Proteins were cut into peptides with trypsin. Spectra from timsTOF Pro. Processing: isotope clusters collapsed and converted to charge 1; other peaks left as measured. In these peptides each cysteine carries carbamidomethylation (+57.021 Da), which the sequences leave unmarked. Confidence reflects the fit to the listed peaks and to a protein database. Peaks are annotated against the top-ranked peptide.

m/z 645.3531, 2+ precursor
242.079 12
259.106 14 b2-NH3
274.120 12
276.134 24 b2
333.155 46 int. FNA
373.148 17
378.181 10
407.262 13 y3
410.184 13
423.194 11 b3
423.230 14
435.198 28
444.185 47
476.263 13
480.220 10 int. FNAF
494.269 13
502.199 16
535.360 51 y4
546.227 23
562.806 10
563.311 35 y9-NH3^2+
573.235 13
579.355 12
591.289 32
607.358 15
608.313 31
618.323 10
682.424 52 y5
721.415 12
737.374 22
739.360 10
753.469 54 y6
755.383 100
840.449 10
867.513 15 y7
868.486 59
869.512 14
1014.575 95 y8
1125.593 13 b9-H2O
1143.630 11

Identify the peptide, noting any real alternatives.
FQFNAFKFLK (confident, 99%)